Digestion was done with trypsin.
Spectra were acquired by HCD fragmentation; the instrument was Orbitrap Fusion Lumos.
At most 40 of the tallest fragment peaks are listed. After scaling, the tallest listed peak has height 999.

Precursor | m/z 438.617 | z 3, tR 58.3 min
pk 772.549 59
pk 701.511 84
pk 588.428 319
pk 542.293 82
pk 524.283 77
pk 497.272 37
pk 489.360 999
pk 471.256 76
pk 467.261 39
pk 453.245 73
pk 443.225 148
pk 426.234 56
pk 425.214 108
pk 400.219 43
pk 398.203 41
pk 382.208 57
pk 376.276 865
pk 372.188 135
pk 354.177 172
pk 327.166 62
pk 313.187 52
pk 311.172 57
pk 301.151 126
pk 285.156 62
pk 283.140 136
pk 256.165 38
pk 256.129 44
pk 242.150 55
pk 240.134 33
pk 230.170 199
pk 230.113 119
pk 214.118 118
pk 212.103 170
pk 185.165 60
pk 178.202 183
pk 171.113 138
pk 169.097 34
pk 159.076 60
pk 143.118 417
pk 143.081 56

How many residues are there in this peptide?
12 residues.

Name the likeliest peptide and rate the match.
1) AVASAAAALVLK[TMT6plex] [near certain]

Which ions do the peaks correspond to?
- internal AA, 143.08
- a2, 143.12
- internal AS, 159.08
- b2, 171.11
- internal ASA-H2O, 212.10
- internal AAA, 214.12
- internal ASA, 230.11
- intact tag, 230.17
- b3, 242.15
- internal AAL, 256.17
- internal AAAA, 285.16
- internal ASAA, 301.15
- b4-H2O, 311.17
- y1, 376.28
- b5-H2O, 382.21
- b5, 400.22
- b6-H2O, 453.25
- b6, 471.26
- y2, 489.36
- b7-H2O, 524.28
- b7, 542.29
- y3, 588.43
- y4, 701.51
- y5, 772.55

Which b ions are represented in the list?
b2, b3, b5, b6 and b7.

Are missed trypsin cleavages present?
The peptide contains none.